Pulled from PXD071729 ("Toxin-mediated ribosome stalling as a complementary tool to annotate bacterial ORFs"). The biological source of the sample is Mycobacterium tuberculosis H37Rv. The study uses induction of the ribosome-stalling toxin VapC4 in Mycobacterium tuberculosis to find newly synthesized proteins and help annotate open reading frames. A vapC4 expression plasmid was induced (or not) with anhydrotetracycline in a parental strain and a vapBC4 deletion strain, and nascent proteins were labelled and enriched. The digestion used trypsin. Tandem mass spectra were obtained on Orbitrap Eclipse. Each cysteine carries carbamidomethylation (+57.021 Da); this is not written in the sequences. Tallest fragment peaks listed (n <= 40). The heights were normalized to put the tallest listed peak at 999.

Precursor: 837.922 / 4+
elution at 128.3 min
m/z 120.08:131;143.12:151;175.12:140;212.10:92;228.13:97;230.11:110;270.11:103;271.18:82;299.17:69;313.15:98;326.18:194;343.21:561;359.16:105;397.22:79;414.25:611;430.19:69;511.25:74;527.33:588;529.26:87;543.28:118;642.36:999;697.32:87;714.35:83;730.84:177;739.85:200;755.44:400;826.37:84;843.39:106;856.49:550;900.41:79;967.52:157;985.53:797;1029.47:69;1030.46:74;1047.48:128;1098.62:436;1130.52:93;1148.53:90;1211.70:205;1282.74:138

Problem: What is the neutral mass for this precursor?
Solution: 3347.659 Da, the result of (m/z minus 1.00728) times 4.

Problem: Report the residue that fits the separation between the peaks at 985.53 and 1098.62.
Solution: The two peaks differ by 113.09; this matches leucine or isoleucine (L/I), residue mass 113.08.

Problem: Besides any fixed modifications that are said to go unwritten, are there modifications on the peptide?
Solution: No, there is none to report.

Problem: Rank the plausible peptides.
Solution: GIGATENAEGFTTQTMVADTAALIETLDIAPAR
Match confidence: 99%
Lower-ranked matches: none

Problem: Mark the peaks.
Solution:
y6 642.36
y9 985.53
y4 414.25
y5 527.33
y3 343.21
y8 856.49
y10 1098.62
y7 755.44
y11 1211.70
y3-NH3 326.18
y9-H2O 967.52
a2 143.12
y1 175.12
y12 1282.74
imm(F) 120.08
b11 1047.48
internal TQ 230.11
b9 843.39
internal GATE 359.16
b3 228.13
b12-H2O 1130.52
internal TQ-H2O 212.10
b12 1148.53
b6 529.26
b8-NH3 697.32
b8 714.35
a4 271.18
y4-NH3 397.22
b10 900.41
b6-H2O 511.25
b11-NH3 1030.46
b11-H2O 1029.47
b4 299.17

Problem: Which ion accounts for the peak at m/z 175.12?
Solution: You are looking at y1 at m/z 175.12, which corresponds to the last residue (R), charge 1+.

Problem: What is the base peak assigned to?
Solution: The ion y6 accounts for m/z 642.36: the last 6 residues (DIAPAR), charge 1+.